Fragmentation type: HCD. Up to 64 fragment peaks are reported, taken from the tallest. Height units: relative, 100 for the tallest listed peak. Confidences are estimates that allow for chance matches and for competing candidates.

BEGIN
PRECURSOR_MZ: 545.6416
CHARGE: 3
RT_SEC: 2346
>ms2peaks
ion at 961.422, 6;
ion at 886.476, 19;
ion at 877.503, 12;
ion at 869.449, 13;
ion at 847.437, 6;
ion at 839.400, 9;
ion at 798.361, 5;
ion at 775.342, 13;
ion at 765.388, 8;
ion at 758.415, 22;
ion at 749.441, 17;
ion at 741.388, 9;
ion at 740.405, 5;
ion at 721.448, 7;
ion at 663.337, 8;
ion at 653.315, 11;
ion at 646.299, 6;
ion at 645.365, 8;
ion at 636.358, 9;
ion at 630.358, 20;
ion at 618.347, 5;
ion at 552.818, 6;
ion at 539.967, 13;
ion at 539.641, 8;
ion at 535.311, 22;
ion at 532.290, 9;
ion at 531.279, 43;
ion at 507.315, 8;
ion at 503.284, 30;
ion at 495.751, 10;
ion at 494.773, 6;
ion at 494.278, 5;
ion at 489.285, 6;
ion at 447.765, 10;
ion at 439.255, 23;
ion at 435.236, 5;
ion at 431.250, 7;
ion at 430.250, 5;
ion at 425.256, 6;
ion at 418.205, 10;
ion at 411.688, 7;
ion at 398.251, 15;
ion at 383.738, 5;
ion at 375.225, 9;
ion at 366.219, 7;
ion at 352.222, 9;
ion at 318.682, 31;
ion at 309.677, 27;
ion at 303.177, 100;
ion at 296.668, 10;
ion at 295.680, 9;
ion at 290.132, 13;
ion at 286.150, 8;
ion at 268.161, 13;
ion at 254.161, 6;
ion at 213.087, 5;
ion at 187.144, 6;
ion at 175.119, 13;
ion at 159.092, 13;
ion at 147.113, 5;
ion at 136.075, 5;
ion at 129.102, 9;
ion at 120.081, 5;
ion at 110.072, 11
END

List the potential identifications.
RLQHTLQQVLDQR
Estimated probability: 0.99

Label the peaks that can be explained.
H immonium: 110.072
y1: 175.119
b4 2+: 268.161
y2-NH3: 286.150
y2: 303.177
b5-H2O 2+: 309.677
b5 2+: 318.682
b6-H2O 2+: 366.219
b6 2+: 375.225
b3: 398.251
y3: 418.205
b7-H2O 2+: 430.250
b7 2+: 439.255
b8-H2O 2+: 494.278
b8-NH3 2+: 494.773
b8 2+: 503.284
a4: 507.315
b4: 535.311
parent-H2O 3+: 539.641
parent-NH3 3+: 539.967
b9 2+: 552.818
b5-H2O: 618.347
y5: 630.358
b5: 636.358
a6: 721.448
y6-H2O: 740.405
y6-NH3: 741.388
b6: 749.441
y6: 758.415
y7-NH3: 869.449
b7: 877.503
y7: 886.476

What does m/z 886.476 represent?
m/z 886.476 represents y7, namely the last 7 residues (QQVLDQR), charge 1+.

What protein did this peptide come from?
DNA fragmentation factor subunit alpha (DFFA, O00273), residues 170 to 182.

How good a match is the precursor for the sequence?
Error in ppm: +1.1 (calculated m/z 545.6410).